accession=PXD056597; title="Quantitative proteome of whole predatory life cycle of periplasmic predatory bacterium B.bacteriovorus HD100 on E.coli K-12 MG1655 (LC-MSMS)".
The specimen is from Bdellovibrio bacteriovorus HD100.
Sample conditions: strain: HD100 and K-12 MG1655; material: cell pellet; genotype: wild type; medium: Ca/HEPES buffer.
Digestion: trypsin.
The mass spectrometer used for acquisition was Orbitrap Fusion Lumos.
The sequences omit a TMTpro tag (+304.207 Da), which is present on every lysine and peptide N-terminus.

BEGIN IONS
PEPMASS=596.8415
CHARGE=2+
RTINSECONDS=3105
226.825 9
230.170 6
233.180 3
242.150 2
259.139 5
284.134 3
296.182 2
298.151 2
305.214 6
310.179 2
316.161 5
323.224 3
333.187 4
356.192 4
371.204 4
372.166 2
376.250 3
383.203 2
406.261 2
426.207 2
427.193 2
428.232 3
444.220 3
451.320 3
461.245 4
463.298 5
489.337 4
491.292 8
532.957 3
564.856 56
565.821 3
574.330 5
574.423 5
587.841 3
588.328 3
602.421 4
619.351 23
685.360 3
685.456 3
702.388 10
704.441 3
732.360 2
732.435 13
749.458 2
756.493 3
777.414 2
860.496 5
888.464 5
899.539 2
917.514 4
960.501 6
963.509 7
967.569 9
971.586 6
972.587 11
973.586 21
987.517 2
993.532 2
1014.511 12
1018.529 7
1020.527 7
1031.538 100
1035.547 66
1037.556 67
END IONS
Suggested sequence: WQIQGTR 99%
Elemental formula: C47[13C]7H86N14[15N]2O14 | Theoretical neutral mass: 1191.6685 Da | Cleavages seen: 5 of 6 | From protein: AsmA-like C-terminal domain-containing protein (Bd2199, Q6ML23) | Protein positions: 633-639 | Neutral mass: 1191.668 Da | Order taken from the database: T6-R7
Identified fragments: 259.139: y2-NH3; 305.214: whole tag; 316.161: y3-NH3; 333.187: y3; 444.220: y4-NH3; 461.245: y4; 463.298: a1; 491.292: b1; 574.330: y5; 588.328: parent-NH3^2+; 619.351: b2; 685.360: y6-NH3; 702.388: y6; 704.441: a3; 732.435: b3; 860.496: b4; 917.514: b5